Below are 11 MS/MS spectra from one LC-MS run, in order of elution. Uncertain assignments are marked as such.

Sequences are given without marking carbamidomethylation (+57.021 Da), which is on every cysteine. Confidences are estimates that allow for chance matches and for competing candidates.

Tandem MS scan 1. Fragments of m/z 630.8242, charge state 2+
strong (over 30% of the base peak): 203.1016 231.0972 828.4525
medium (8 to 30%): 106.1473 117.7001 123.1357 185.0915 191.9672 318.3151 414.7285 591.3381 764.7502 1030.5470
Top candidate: TETTPAAQTAAAK
Est. probability: 60%
Runners-up: other, 40%
Annotated peaks:
828.4525	y(9)
231.0972	b(2)
203.1016	a(2)
1030.5470	y(11)
414.7285	y(9)++

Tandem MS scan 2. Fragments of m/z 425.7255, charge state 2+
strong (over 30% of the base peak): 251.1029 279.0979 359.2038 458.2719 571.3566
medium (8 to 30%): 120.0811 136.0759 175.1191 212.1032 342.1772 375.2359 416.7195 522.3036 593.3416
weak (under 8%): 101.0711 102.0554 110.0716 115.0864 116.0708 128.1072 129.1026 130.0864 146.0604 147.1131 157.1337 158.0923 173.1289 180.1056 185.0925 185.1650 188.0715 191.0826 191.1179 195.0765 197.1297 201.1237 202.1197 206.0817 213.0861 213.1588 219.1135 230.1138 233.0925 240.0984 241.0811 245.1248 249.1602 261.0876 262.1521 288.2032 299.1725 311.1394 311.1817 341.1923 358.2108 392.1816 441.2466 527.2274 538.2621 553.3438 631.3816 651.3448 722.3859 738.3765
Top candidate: AGEAYLAR
Est. probability: 85%
Runners-up: other, 15%
PTMs: none
Monoisotopic mass: 849.4345 Da
Precursor mass error: +2.3 ppm
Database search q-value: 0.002
Annotated peaks:
175.1191	y(1)
593.3416	y(5)
416.7195	parent-H2O++
136.0759	immonium Y
522.3036	y(4)
240.0984	b(3)-H2O
722.3859	y(6)
158.0923	y(1)-NH3
230.1138	a(3)
102.0554	immonium E
311.1394	b(4)-H2O
101.0711	a(2)
Likely co-fragmented peptide: DYLVPSR/2 at m/z 425.23, with y(2) 262.1521, b(2) 279.0979, y(3) 359.2038, b(3) 392.1816, y(4) 458.2719, y(5) 571.3566

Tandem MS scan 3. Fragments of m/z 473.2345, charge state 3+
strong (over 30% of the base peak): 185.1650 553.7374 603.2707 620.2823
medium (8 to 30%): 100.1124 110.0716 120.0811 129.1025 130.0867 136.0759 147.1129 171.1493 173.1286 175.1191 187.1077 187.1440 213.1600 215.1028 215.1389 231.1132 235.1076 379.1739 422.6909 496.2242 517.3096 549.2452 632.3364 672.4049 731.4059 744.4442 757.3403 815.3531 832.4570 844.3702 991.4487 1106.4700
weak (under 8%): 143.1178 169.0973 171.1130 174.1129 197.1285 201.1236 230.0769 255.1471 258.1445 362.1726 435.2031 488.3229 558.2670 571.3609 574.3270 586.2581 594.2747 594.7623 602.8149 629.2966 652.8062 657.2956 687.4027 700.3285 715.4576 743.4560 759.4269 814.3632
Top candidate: LVVDFSHANCQK
Est. probability: 99%
PTMs: only the fixed ones
Monoisotopic mass: 1416.6820 Da
Precursor mass error: -0.2 ppm
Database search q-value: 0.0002
Annotated peaks:
185.1650	a(2)
603.2707	y(10)++
620.2823	y(5)
553.7374	y(9)++
129.1025	y(1)-H2O
120.0811	immonium F
213.1600	b(2)
496.2242	y(8)++
757.3403	y(6)
844.3702	y(7)
379.1739	y(6)++
215.1028	int VD
549.2452	y(4)
147.1129	y(1)
1106.4700	y(9)
422.6909	y(7)++
110.0716	immonium H
991.4487	y(8)
235.1076	int FS
187.1077	int VD-CO
130.0867	y(1)-NH3
652.8062	y(11)++
574.3270	b(5)
594.7623	y(10)-NH3++
435.2031	y(3)
362.1726	int VDF
258.1445	y(2)-NH3

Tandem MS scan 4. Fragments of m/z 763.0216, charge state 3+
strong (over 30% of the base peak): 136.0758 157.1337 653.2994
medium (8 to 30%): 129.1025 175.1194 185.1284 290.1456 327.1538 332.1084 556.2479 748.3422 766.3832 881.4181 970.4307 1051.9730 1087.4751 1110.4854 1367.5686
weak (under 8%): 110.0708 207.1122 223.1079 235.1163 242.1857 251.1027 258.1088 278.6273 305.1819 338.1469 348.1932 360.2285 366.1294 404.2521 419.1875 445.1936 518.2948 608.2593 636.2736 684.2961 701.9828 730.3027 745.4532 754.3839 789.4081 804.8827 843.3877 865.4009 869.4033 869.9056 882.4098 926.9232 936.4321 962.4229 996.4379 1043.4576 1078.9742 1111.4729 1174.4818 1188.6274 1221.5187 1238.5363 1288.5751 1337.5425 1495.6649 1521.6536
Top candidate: LAYSDELKEQNDDIPHEDR
Est. probability: 99%
PTMs: none
Monoisotopic mass: 2286.0400 Da
Precursor mass error: +1.3 ppm
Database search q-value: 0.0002
Annotated peaks:
653.2994	y(5)
136.0758	immonium Y
157.1337	a(2)
327.1538	y(5)++
185.1284	b(2)
175.1194	y(1)
766.3832	y(6)
970.4307	y(16)++
1367.5686	y(11)
556.2479	y(4)
748.3422	y(12)++
290.1456	y(2)
881.4181	y(7)
1051.9730	y(17)++
1110.4854	y(9)
1087.4751	y(18)++
332.1084	int SDE
1238.5363	y(10)
419.1875	y(3)
1495.6649	y(12)
278.6273	y(4)++
1043.4576	y(17)-NH3++
996.4379	y(8)
251.1027	int YS
366.1294	int YSD
445.1936	int SDEL
804.8827	y(13)++
636.2736	y(5)-NH3
1221.5187	y(10)-NH3
110.0708	immonium H
223.1079	int YS-CO
869.9056	y(14)++ isotope
926.9232	y(15)++
1521.6536	b(13)
258.1088	int EQ
348.1932	b(3)
869.4033	y(14)++
684.2961	y(11)++
242.1857	int LK
1078.9742	y(18)-NH3++

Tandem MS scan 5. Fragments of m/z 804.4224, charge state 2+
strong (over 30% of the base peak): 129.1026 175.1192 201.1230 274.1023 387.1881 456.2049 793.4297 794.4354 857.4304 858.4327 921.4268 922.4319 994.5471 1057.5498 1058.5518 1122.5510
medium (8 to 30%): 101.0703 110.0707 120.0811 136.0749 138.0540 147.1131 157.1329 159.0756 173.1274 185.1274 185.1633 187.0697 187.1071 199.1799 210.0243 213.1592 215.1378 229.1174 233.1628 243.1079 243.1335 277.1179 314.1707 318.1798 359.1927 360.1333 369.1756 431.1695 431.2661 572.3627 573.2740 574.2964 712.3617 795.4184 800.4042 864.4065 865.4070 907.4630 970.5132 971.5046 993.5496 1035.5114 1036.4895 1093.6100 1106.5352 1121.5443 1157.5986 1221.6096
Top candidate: LFGAIAQYQNQAQR
Est. probability: 60%
Runners-up: ADTVREARAEAYVR picked at isotope +1, 5%; other, 35%
Another sequence also explains some of the peaks.
Annotated peaks (first sequence):
175.1192	y(1)
120.0811	immonium F
1106.5352	y(9)
1035.5114	y(8)
795.4184	parent-H2O++
136.0749	immonium Y
318.1798	b(3)
101.0703	immonium Q
233.1628	a(2)

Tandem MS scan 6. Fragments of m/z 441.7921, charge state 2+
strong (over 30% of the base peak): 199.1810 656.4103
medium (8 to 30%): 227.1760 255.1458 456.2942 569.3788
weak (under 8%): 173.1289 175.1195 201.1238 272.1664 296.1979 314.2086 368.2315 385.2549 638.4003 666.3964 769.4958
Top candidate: LISIALPR
Est. probability: 99%
PTMs: none
Monoisotopic mass: 881.5698 Da
Precursor mass error: -0.2 ppm
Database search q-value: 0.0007
Annotated peaks:
656.4103	y(6)
199.1810	a(2)
456.2942	y(4)
227.1760	b(2)
255.1458	y(2)-NH3
569.3788	y(5)
173.1289	int IS-CO
769.4958	y(7)
385.2549	y(3)
296.1979	b(3)-H2O
201.1238	int IS
314.2086	b(3)
175.1195	y(1)
368.2315	y(3)-NH3
638.4003	y(6)-H2O

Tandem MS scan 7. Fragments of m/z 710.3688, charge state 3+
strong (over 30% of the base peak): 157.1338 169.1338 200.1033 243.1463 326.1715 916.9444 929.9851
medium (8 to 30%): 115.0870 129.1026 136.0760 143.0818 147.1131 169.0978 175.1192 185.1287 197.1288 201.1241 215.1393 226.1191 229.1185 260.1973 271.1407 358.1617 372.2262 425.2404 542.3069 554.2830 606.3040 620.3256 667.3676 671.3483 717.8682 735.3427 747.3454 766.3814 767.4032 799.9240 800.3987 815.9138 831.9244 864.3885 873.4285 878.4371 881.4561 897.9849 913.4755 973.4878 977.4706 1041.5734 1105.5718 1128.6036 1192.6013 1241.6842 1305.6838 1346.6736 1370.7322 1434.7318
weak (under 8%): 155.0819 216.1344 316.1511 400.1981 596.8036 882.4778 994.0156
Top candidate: AAGAPVEVEISKLEEGQM[+15.9949]VR
Est. probability: 99%
PTMs: oxidation on M18
Monoisotopic mass: 2128.0834 Da
Precursor mass error: +0.5 ppm
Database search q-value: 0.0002
Annotated peaks:
200.1033	b(3)
326.1715	int PVE
929.9851	y(16)++
243.1463	a(4)
897.9849	y(16)-CH4SO++
1192.6013	y(10)
143.0818	b(2)
977.4706	y(8)
554.2830	int PVEVE
1128.6036	y(10)-CH4SO
831.9244	y(14)++
115.0870	a(2)
864.3885	y(7)
913.4755	y(8)-CH4SO
271.1407	b(4)
425.2404	int PVEV
606.3040	y(5)
767.4032	y(13)++
735.3427	y(6)
1305.6838	y(11)
1370.7322	y(12)-CH4SO
1241.6842	y(11)-CH4SO
881.4561	y(15)++
226.1191	int GAP
1105.5718	y(9)
1434.7318	y(12)
667.3676	int PVEVEI
799.9240	y(14)-CH4SO++
717.8682	y(12)++
1041.5734	y(9)-CH4SO
358.1617	int EVE
175.1192	y(1)
671.3483	y(6)-CH4SO
542.3069	y(5)-CH4SO
994.0156	y(18)++
596.8036	y(10)++

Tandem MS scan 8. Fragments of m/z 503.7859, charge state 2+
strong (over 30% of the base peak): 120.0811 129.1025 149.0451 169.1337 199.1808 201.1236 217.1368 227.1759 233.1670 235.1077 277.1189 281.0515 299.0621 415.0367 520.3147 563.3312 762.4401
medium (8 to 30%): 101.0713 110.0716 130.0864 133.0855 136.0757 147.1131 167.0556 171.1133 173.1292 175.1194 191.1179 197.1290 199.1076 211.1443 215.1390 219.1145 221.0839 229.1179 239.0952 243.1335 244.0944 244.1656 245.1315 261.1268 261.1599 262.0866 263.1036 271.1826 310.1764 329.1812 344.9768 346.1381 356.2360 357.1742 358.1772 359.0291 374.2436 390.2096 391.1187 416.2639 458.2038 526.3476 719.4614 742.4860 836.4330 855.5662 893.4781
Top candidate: LMLEPLYK
Est. probability: 90%
PTMs: none
Monoisotopic mass: 1005.5569 Da
Precursor mass error: +0.4 ppm
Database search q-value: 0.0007
Annotated peaks:
217.1368	a(2)
520.3147	y(4)
129.1025	y(1)-H2O
762.4401	y(6)
136.0757	immonium Y
147.1131	y(1)
893.4781	y(7)
245.1315	b(2)
310.1764	y(2)
130.0864	y(1)-NH3

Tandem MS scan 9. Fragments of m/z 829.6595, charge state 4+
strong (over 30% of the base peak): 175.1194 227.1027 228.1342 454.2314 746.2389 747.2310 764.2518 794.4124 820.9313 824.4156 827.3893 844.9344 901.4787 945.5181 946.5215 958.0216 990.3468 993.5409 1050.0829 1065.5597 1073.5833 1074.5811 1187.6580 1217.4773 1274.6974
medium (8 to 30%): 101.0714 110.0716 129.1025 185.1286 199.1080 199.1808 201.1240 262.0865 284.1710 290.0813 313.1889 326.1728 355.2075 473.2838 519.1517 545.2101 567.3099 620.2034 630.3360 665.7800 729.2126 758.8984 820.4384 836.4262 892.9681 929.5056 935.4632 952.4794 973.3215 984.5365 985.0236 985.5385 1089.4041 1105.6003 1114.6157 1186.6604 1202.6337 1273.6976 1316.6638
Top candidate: CENDTGSPEVQIALLTASINHLQGHFQAHK
Est. probability: 99%
PTMs: only the fixed ones
Monoisotopic mass: 3314.6102 Da
Precursor mass error: -0.4 ppm
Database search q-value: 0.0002
Annotated peaks:
844.9344	y(15)++
993.5409	y(18)++
901.4787	y(16)++
764.2518	b(7)
990.3468	b(9)
227.1027	int PE
958.0216	y(17)++
794.4124	y(14)++
454.2314	int PEVQ
746.2389	b(7)-H2O
1217.4773	b(11)
824.4156	y(7)
1050.0829	y(19)++
228.1342	int VQ
747.2310	b(7)-NH3
1065.5597	y(9)
758.8984	y(13)++
326.1728	int PEV
355.2075	y(3)
1316.6638	y(11)
101.0714	immonium Q
284.1710	y(2)
1202.6337	y(10)
290.0813	b(2)
892.9681	y(16)-NH3++
935.4632	y(8)-NH3
836.4262	y(15)-NH3++
952.4794	y(8)
985.0236	y(18)-NH3++
630.3360	y(5)
110.0716	immonium H
1089.4041	b(10)
519.1517	b(4)
185.1286	int IA
199.1080	int PE-CO
129.1025	y(1)-H2O
262.0865	a(2)
984.5365	y(18)-H2O++
201.1240	int SI
620.2034	b(5)
973.3215	b(9)-NH3
1105.6003	y(20)-NH3++
313.1889	int QIA

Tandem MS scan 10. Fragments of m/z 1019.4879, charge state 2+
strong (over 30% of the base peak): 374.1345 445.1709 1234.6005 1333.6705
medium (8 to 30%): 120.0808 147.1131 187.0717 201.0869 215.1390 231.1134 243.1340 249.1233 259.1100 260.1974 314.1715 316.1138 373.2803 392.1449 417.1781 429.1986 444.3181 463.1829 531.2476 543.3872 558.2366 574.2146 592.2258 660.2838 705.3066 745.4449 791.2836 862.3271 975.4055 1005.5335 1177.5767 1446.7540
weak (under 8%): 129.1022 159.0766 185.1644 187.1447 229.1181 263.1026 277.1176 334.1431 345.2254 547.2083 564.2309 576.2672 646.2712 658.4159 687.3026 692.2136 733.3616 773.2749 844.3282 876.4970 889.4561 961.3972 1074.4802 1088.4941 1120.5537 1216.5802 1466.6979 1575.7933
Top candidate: EFDAELVGGDEMSDVALLK
Est. probability: 99%
PTMs: none
Monoisotopic mass: 2036.9612 Da
Precursor mass error: +0.0 ppm
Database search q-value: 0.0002
Annotated peaks:
1234.6005	y(12)
1333.6705	y(13)
374.1345	b(3)-H2O
445.1709	b(4)-H2O
316.1138	int DAE
444.3181	y(4)
592.2258	b(5)
1177.5767	y(11)
574.2146	b(5)-H2O
543.3872	y(5)
201.0869	int AE
429.1986	int DAEL
392.1449	b(3)
463.1829	b(4)
1446.7540	y(14)
705.3066	b(6)
259.1100	b(2)-H2O
745.4449	y(7)
314.1715	int AEL
249.1233	a(2)
260.1974	y(2)
187.0717	int DA
1005.5335	y(9)
373.2803	y(3)
215.1390	int EL-CO
147.1131	y(1)
243.1340	int EL
120.0808	immonium F
1120.5537	y(10)
658.4159	y(6)
129.1022	y(1)-H2O
159.0766	int DA-CO
334.1431	int FDA
263.1026	int FD
687.3026	b(6)-H2O
1575.7933	y(15)
564.2309	a(5)
1216.5802	y(12)-H2O
277.1176	b(2)

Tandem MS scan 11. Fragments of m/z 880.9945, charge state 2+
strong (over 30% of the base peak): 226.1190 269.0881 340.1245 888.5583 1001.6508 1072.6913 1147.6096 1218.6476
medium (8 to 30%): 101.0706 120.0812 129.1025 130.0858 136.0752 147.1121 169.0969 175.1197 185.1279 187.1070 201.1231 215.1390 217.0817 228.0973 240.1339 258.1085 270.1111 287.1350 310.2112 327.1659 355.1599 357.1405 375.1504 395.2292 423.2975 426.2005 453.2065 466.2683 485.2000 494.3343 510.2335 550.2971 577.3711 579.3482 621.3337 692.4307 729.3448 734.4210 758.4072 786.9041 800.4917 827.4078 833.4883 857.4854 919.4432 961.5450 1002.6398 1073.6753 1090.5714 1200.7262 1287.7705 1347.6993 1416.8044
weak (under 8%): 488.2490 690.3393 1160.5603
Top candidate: VSASESQALPVLLATFK
Est. probability: 99%
PTMs: none
Monoisotopic mass: 1759.9720 Da
Precursor mass error: +1.4 ppm
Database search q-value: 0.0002
Annotated peaks:
888.5583	y(8)
1072.6913	y(10)
1001.6508	y(9)
1287.7705	y(12)
129.1025	y(1)-H2O
466.2683	y(4)
120.0812	immonium F
310.2112	int LPV
395.2292	y(3)
147.1121	y(1)
169.0969	b(2)-H2O
692.4307	y(6)
1200.7262	y(11)
240.1339	b(3)-H2O
494.3343	int PVLLA
1416.8044	y(13)
423.2975	int LPVL
327.1659	b(4)-H2O
579.3482	y(5)
187.1070	b(2)
287.1350	int SQA
375.1504	int SASE
101.0706	immonium Q
130.0858	y(1)-NH3
Likely co-fragmented peptide: TSPQEAGEQVLAFLDR/2 at m/z 880.95, with y(1) 175.1197, y(4) 550.2971, y(5) 621.3337, y(6) 734.4210, y(7) 833.4883, y(8) 961.5450, y(10) 1147.6096, y(11) 1218.6476

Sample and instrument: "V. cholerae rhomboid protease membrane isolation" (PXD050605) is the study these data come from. organism=Vibrio cholerae O1 biovar El Tor str. N16961. Sample conditions: strain: N16961; material: membrane fraction; fraction: gel band 10. Enzyme: trypsin. Data acquired on Orbitrap Fusion Lumos.